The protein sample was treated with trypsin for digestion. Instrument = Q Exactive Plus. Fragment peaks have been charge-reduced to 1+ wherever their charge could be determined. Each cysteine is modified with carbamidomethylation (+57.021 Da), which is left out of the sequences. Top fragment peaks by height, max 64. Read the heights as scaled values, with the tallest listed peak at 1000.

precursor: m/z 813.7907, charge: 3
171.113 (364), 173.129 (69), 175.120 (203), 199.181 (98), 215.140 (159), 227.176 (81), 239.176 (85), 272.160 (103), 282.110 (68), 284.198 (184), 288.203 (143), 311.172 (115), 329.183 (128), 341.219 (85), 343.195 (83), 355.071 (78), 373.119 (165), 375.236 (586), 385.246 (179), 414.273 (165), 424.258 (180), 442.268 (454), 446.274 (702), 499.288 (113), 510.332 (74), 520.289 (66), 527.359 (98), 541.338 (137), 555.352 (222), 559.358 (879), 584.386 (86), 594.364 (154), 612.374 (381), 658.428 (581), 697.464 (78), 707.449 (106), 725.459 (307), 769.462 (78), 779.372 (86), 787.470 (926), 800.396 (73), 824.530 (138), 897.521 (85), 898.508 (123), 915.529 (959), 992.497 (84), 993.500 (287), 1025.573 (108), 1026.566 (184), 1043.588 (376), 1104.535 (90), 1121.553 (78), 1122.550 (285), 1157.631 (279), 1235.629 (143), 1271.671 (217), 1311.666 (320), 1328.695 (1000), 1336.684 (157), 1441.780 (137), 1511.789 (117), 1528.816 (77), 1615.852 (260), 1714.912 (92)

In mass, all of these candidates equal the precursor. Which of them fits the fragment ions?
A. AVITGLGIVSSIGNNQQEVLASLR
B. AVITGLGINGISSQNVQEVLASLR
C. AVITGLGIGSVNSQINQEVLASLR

Answer: A (AVITGLGIVSSIGNNQQEVLASLR). The number of matched b and y ions is 24 for A, 16 for B and 16 for C.

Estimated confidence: almost certain, 99%
Ion assignments: 175.120 y1 | 288.203 y2 | 375.236 y3 | 446.274 y4 | 559.358 y5 | 658.428 y6 | 787.470 y7 | 915.529 y8 | 1043.588 y9 | 1157.631 y10 | 1271.671 y11 | 1328.695 y12 | 1441.780 y13 | 1528.816 y14 | 1615.852 y15 | 1714.912 y16 | 171.113 b2 | 284.198 b3 | 385.246 b4 | 442.268 b5 | 555.352 b6 | 612.374 b7 | 725.459 b8 | 824.530 b9 | 769.462 y7-H2O | 897.521 y8-H2O | 898.508 y8-NH3 | 1025.573 y9-H2O | 1026.566 y9-NH3 | 1311.666 y12-NH3 | 1511.789 y14-NH3 | 424.258 b5-H2O | 594.364 b7-H2O | 707.449 b8-H2O | 414.273 a5 | 527.359 a6 | 697.464 a8 | 215.140 int(IT) | 272.160 int(ITG) | 329.183 int(TGLG) | 341.219 int(GLGI)